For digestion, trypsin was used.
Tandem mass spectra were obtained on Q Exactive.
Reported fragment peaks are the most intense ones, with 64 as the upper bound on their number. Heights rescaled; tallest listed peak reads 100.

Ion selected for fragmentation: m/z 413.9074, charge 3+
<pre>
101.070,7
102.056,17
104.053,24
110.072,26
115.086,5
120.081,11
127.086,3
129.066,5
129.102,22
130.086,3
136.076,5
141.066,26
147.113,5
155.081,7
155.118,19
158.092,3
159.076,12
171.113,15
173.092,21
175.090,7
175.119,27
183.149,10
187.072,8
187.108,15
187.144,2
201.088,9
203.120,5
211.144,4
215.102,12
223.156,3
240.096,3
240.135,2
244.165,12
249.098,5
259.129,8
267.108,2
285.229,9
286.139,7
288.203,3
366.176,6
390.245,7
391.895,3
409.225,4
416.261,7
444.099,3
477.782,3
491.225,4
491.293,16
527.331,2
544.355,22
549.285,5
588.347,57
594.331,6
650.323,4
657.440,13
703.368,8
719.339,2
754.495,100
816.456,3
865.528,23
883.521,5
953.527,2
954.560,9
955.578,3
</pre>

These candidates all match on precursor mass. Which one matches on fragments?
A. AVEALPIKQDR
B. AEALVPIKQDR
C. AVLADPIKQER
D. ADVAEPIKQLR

D fits best. Match counts for b and y ions: 2 for A, 2 for B, 2 for C and 12 for D.

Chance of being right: 99%
Fragment annotation: 101.070 is imm Q, 102.056 is imm E, 158.092 is y1-NH3, 159.076 is a2, 175.119 is y1, 187.072 is b2, 286.139 is b3, 288.203 is y2, 416.261 is y3, 477.782 is y8++, 527.331 is y9++, 544.355 is y4, 657.440 is y5, 754.495 is y6, 865.528 is y7-H2O, 883.521 is y7, 954.560 is y8
Likely co-fragmented peptide: MAEQLEHLDPTSKR (4+, m/z 414.46): 390.245 is y3, 491.293 is y4, 588.347 is y5, 703.368 is y6, 816.456 is y7